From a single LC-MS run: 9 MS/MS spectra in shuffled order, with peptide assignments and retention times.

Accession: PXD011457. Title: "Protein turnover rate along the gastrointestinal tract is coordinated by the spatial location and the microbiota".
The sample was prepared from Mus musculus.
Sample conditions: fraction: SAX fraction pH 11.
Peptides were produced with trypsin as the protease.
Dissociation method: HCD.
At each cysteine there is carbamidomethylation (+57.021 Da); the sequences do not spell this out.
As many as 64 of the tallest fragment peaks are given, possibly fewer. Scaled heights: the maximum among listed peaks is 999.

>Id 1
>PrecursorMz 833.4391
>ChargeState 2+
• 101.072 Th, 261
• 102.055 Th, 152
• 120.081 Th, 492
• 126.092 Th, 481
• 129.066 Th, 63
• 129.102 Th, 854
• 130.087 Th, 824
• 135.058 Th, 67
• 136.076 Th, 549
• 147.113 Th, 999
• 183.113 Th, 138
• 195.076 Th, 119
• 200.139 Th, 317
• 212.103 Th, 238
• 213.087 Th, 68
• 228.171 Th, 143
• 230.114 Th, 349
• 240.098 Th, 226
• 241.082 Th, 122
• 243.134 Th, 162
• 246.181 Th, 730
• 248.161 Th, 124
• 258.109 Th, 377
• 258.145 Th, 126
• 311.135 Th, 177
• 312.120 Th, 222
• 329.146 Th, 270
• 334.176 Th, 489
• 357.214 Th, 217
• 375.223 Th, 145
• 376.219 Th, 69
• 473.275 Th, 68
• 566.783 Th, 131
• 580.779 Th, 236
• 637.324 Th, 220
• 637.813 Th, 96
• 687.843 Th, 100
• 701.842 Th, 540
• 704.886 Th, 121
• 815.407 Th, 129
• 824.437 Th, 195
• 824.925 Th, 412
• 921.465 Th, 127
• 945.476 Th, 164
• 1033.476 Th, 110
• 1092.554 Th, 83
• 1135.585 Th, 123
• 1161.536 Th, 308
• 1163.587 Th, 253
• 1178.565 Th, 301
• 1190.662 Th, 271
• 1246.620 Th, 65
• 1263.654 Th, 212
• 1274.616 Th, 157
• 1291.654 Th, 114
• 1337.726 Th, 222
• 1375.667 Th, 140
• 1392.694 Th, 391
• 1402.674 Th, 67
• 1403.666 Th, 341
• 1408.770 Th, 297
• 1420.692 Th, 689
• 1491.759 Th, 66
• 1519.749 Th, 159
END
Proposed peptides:
  QEAFSIRMSQLEVK, very strong
Interpreted peaks: 101.072 -> a1 | 102.055 -> immonium E | 120.081 -> immonium F | 129.102 -> y1-H2O | 130.087 -> y1-NH3 | 147.113 -> y1 | 228.171 -> y2-H2O | 230.114 -> a2 | 240.098 -> b2-H2O | 241.082 -> b2-NH3 | 243.134 -> internal LE | 246.181 -> y2 | 258.109 -> b2 | 311.135 -> b3-H2O | 312.120 -> b3-NH3 | 329.146 -> b3 | 357.214 -> y3-H2O | 375.223 -> y3 | 580.779 -> b10-H2O++ | 637.324 -> b11-H2O++ | 637.813 -> b11-NH3++ | 701.842 -> b12-H2O++ | 704.886 -> y12++ | 815.407 -> b7-NH3 | 824.437 -> prec-H2O++ | 824.925 -> prec-NH3++ | 1033.476 -> b9-NH3 | 1161.536 -> b10-NH3 | 1178.565 -> b10 | 1190.662 -> y10 | 1263.654 -> a11 | 1274.616 -> b11-NH3 | 1291.654 -> b11 | 1337.726 -> y11 | 1392.694 -> a12 | 1402.674 -> b12-H2O | 1403.666 -> b12-NH3 | 1408.770 -> y12 | 1420.692 -> b12 | 1491.759 -> a13 | 1519.749 -> b13
Elution time: 90.0 minutes

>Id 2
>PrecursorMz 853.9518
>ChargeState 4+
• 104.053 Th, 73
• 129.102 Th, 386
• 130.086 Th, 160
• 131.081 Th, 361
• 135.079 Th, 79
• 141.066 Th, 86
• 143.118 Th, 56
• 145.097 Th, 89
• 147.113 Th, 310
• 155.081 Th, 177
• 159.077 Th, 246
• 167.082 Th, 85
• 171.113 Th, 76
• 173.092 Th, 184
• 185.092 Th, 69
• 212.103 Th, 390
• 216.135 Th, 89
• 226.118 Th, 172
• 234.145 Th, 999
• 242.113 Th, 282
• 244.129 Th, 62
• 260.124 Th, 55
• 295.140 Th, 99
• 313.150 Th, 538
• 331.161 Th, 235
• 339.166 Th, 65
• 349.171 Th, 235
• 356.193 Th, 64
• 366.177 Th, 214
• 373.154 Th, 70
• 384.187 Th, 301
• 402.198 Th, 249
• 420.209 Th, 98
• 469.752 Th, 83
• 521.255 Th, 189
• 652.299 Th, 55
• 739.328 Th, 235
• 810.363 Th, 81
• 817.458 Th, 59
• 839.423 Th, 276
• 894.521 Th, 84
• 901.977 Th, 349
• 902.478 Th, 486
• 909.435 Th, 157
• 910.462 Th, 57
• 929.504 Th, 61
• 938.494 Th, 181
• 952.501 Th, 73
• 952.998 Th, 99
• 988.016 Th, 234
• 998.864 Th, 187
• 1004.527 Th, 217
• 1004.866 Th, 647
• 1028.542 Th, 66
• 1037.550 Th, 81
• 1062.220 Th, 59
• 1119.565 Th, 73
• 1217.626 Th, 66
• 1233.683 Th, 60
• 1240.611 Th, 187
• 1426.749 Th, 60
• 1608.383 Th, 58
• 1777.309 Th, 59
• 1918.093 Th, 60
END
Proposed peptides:
  ASATAPEVRDLEVVATPVARYPPIVASMTADSK, very strong
Interpreted peaks: 104.053 -> immonium M | 129.102 -> y1-H2O | 130.086 -> y1-NH3 | 131.081 -> a2 | 141.066 -> b2-H2O | 143.118 -> internal VA-CO | 145.097 -> internal AT-CO | 147.113 -> y1 | 155.081 -> internal AT-H2O | 159.077 -> b2 | 171.113 -> internal VA | 173.092 -> internal AT | 212.103 -> b3-H2O | 216.135 -> y2-H2O | 226.118 -> internal ATA-H2O | 234.145 -> y2 | 242.113 -> internal SAT-H2O | 244.129 -> internal ATA | 260.124 -> internal SAT | 313.150 -> b4-H2O | 331.161 -> b4 | 349.171 -> y3 | 384.187 -> b5-H2O | 402.198 -> b5 | 420.209 -> y4 | 521.255 -> y5 | 652.299 -> y6 | 739.328 -> y7 | 810.363 -> y8 | 901.977 -> y17++ | 902.478 -> y17++ isotope | 909.435 -> y9 | 952.501 -> y18++ | 952.998 -> y18++ isotope | 988.016 -> y19++ | 1004.527 -> y28+++ | 1004.866 -> y28+++ isotope | 1028.542 -> y20-H2O++ | 1037.550 -> y20++ | 1119.565 -> y11 | 1240.611 -> b12
Elution time: 100.5 minutes

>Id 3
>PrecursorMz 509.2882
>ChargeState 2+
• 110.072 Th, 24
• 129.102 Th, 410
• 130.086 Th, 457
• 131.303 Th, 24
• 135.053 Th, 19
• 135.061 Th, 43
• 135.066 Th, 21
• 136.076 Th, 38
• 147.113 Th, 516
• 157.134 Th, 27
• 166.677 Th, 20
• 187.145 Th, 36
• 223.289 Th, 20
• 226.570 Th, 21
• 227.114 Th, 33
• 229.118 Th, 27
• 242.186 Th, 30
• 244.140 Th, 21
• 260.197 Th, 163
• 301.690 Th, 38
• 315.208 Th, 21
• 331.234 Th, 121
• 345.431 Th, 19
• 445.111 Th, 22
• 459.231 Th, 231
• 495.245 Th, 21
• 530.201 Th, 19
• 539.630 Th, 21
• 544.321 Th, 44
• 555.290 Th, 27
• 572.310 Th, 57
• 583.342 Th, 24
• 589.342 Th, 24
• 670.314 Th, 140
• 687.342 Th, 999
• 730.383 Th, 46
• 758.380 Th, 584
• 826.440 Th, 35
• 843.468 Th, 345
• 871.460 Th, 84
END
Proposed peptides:
  RSSQLDALK, very strong
Interpreted peaks: 129.102 -> y1-H2O | 130.086 -> y1-NH3 | 147.113 -> y1 | 227.114 -> b2-NH3 | 229.118 -> internal LD | 242.186 -> y2-H2O | 244.140 -> b2 | 260.197 -> y2 | 331.234 -> y3 | 459.231 -> b4 | 544.321 -> a5 | 555.290 -> b5-NH3 | 572.310 -> b5 | 670.314 -> b6-NH3 | 687.342 -> b6 | 730.383 -> a7 | 758.380 -> b7 | 843.468 -> a8 | 871.460 -> b8
Elution time: 20.4 minutes

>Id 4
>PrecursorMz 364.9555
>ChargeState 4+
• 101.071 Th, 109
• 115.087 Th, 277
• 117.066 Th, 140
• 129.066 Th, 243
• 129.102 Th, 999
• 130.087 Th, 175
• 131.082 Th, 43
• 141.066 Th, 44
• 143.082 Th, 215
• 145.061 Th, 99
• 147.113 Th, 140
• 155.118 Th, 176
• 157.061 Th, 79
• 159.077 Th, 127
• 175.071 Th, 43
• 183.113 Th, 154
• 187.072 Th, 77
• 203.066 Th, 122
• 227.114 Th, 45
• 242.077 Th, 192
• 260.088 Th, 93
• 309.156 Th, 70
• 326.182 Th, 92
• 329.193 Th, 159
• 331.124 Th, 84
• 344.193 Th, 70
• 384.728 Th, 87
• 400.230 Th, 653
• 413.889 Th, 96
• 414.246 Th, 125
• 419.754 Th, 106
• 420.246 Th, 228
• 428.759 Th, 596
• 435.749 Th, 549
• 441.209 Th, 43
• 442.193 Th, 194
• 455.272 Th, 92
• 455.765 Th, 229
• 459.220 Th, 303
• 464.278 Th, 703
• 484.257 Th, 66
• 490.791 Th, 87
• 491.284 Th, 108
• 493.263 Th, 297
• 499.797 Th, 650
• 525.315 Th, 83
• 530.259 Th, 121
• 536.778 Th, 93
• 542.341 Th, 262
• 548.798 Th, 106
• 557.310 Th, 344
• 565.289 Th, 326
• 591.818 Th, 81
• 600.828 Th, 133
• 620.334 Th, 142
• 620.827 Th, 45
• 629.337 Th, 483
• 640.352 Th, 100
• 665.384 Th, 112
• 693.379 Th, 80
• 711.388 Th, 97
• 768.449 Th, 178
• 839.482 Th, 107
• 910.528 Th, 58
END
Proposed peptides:
  KAGSDAAASRPRAAK, very strong
Interpreted peaks: 101.071 -> internal AG-CO | 115.087 -> internal AA-CO | 117.066 -> internal GS-CO | 129.066 -> internal AG | 129.102 -> y1-H2O | 130.087 -> y1-NH3 | 131.082 -> internal AS-CO | 141.066 -> internal AS-H2O | 143.082 -> internal AA | 145.061 -> internal GS | 147.113 -> y1 | 159.077 -> internal AS | 175.071 -> internal SD-CO | 183.113 -> b2-NH3 | 187.072 -> internal DA | 203.066 -> internal SD | 242.077 -> internal GSD-H2O | 260.088 -> internal GSD | 326.182 -> b4-H2O | 331.124 -> internal AGSD | 344.193 -> b4 | 384.728 -> y7-NH3++ | 413.889 -> b13+++ | 419.754 -> y8-H2O++ | 420.246 -> y8-NH3++ | 428.759 -> y8++ | 441.209 -> b5-H2O | 442.193 -> b5-NH3 | 455.272 -> y9-H2O++ | 455.765 -> y9-NH3++ | 459.220 -> b5 | 464.278 -> y9++ | 490.791 -> y10-H2O++ | 491.284 -> y10-NH3++ | 499.797 -> y10++ | 525.315 -> y5-NH3 | 530.259 -> b6 | 542.341 -> y5 | 548.798 -> y11-NH3++ | 557.310 -> y11++ | 591.818 -> y12-H2O++ | 600.828 -> y12++ | 620.334 -> b13++ | 620.827 -> y13-NH3++ | 629.337 -> y13++ | 768.449 -> y7-NH3 | 839.482 -> y8-NH3 | 910.528 -> y9-NH3
Elution time: 4.8 minutes

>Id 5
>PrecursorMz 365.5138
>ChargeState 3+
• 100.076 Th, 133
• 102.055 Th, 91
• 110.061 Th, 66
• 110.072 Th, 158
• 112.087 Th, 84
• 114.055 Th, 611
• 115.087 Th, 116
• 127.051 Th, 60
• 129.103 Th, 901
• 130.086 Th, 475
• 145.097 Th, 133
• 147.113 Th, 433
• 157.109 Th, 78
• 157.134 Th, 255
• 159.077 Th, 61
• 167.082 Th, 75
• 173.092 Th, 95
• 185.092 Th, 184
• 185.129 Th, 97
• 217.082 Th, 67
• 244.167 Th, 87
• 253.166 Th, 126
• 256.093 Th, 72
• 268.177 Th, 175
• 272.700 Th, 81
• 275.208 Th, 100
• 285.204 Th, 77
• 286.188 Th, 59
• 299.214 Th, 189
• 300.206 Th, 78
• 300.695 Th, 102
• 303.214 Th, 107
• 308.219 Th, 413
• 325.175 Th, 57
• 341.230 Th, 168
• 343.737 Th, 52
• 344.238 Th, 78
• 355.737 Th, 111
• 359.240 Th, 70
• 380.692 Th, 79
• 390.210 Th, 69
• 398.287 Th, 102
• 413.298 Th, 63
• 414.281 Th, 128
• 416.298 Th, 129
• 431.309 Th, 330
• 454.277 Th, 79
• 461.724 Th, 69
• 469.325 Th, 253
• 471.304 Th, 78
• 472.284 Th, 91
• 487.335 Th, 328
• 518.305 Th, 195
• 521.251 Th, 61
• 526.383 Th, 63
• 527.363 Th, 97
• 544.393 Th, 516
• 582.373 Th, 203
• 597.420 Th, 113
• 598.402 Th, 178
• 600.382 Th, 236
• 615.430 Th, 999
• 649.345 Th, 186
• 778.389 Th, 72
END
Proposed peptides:
  ATGSEMSQRK, very strong
Interpreted peaks: 102.055 -> immonium E | 112.087 -> immonium R-NH3 | 129.103 -> y1-H2O | 130.086 -> y1-NH3 | 145.097 -> a2 | 147.113 -> y1 | 173.092 -> b2 | 285.204 -> y2-H2O | 286.188 -> y2-NH3 | 303.214 -> y2 | 325.175 -> y5++ | 380.692 -> y6-H2O++ | 461.724 -> y8++ | 518.305 -> y4 | 649.345 -> y5 | 778.389 -> y6
Elution time: 5.1 minutes

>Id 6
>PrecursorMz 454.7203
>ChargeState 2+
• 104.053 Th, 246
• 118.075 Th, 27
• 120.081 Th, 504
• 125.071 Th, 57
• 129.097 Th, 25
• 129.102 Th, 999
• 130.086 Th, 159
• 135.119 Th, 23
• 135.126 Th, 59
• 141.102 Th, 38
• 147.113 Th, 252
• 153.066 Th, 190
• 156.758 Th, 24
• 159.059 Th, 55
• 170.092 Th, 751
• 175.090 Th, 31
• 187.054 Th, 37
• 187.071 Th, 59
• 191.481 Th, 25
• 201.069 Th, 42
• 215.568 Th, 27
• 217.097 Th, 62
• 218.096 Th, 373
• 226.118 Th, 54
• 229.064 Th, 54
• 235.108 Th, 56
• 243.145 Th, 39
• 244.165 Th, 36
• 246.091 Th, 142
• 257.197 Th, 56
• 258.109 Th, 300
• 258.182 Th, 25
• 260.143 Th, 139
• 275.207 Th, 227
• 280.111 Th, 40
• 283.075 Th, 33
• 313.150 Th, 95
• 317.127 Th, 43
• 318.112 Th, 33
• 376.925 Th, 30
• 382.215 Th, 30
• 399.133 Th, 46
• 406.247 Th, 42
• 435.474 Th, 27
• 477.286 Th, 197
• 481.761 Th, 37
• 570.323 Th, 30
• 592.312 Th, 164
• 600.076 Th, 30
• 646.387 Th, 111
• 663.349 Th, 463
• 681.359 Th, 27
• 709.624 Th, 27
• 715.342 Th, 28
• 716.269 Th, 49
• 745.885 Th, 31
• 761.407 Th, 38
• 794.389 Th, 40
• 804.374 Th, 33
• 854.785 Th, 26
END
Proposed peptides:
  NMADAMKK, very strong
Interpreted peaks: 104.053 -> immonium M | 129.102 -> y1-H2O | 130.086 -> y1-NH3 | 147.113 -> y1 | 218.096 -> a2 | 229.064 -> b2-NH3 | 246.091 -> b2 | 257.197 -> y2-H2O | 258.109 -> internal ADA | 258.182 -> y2-NH3 | 275.207 -> y2 | 317.127 -> b3 | 318.112 -> internal MAD | 406.247 -> y3 | 477.286 -> y4 | 592.312 -> y5 | 663.349 -> y6 | 794.389 -> y7
Elution time: 11.9 minutes

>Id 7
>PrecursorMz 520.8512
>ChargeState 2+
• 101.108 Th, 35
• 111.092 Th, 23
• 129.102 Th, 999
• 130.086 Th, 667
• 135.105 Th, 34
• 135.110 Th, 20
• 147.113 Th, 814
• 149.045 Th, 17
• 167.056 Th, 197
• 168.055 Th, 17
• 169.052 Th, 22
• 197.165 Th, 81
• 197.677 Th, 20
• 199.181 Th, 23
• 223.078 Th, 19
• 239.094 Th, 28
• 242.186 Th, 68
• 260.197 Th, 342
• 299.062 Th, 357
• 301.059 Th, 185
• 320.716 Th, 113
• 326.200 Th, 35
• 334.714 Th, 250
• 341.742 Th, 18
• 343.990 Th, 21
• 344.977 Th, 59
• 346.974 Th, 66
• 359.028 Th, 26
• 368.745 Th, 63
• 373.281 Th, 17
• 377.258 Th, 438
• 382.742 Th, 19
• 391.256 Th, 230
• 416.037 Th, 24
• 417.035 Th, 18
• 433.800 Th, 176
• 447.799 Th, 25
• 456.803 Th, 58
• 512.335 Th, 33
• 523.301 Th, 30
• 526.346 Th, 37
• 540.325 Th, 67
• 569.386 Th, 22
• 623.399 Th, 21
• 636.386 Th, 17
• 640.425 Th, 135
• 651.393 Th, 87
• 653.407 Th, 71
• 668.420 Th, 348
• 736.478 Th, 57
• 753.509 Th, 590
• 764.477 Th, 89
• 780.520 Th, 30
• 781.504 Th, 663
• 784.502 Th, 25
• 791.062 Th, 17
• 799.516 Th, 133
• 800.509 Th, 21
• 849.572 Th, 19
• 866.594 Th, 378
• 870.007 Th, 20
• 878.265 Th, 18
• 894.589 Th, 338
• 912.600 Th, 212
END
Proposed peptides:
  KLQRAAILK, very strong
Interpreted peaks: 101.108 -> a1 | 129.102 -> y1-H2O | 130.086 -> y1-NH3 | 147.113 -> y1 | 242.186 -> b2 | 260.197 -> y2 | 326.200 -> b6-NH3++ | 334.714 -> b6++ | 373.281 -> y3 | 382.742 -> b7-NH3++ | 391.256 -> b7++ | 447.799 -> b8++ | 456.803 -> y8++ | 512.335 -> prec-NH3++ | 526.346 -> b4 | 640.425 -> a6 | 651.393 -> b6-NH3 | 668.420 -> b6 | 753.509 -> a7 | 764.477 -> b7-NH3 | 781.504 -> b7 | 799.516 -> y7 | 866.594 -> a8 | 894.589 -> b8 | 912.600 -> y8
Elution time: 14.8 minutes

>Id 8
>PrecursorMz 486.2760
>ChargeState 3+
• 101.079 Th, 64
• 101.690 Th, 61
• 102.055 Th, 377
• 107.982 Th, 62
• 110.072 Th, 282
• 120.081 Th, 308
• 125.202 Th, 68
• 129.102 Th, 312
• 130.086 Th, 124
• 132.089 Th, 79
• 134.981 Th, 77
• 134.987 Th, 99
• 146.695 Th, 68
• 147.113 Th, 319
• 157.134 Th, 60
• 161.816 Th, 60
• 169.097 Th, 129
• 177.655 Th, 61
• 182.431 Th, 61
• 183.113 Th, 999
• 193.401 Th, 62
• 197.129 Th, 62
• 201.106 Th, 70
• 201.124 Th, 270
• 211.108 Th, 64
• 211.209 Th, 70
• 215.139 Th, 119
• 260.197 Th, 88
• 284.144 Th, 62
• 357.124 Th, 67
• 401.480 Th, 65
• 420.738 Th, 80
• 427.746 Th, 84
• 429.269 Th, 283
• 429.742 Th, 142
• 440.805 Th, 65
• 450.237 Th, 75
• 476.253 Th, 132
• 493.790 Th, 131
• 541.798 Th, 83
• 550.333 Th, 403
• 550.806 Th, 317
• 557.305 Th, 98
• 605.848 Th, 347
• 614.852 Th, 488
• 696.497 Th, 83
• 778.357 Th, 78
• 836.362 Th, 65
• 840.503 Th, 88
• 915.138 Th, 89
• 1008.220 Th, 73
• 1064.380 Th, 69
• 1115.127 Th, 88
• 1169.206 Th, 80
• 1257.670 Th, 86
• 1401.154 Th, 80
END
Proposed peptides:
  EVELEGIRRDLK, very strong
Interpreted peaks: 102.055 -> a1 | 129.102 -> y1-H2O | 130.086 -> y1-NH3 | 147.113 -> y1 | 201.124 -> a2 | 211.108 -> b2-H2O | 260.197 -> y2 | 429.269 -> y7++ | 493.790 -> y8++ | 541.798 -> b9++ | 550.333 -> y9++ | 605.848 -> y10-H2O++ | 614.852 -> y10++ | 840.503 -> y7-NH3
Elution time: 59.3 minutes

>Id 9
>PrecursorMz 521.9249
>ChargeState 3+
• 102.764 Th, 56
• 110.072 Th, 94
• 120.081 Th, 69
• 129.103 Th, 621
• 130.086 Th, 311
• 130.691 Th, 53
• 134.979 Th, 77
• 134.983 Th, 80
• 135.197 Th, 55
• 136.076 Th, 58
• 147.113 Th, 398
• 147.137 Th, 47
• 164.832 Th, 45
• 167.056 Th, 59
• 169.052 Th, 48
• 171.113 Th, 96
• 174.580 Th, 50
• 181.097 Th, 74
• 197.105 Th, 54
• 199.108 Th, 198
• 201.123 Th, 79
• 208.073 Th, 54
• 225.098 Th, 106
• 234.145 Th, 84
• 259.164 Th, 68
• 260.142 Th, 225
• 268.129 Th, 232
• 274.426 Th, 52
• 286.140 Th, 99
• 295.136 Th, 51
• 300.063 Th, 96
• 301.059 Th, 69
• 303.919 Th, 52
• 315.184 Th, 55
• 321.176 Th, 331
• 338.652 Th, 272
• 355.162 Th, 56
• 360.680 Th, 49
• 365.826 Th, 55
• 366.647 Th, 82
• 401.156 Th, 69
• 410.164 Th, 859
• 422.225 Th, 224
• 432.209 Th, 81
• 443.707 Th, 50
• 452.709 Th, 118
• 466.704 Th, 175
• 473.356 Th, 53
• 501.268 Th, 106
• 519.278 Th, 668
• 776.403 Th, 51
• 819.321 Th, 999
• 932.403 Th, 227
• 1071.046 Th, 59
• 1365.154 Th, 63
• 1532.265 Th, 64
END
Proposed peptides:
  SHRCYDLIPTSSK, very strong
Interpreted peaks: 110.072 -> immonium H | 129.103 -> y1-H2O | 130.086 -> y1-NH3 | 136.076 -> immonium Y | 147.113 -> y1 | 171.113 -> internal PT-CO | 181.097 -> internal PT-H2O | 197.105 -> a2 | 199.108 -> internal PT | 225.098 -> b2 | 234.145 -> y2 | 260.142 -> y5++ | 268.129 -> internal PTS-H2O | 286.140 -> internal PTS | 321.176 -> y3 | 401.156 -> b6-H2O++ | 410.164 -> b6++ | 422.225 -> y4 | 466.704 -> b7++ | 501.268 -> y5-H2O | 519.278 -> y5 | 819.321 -> b6 | 932.403 -> b7
Elution time: 39.2 minutes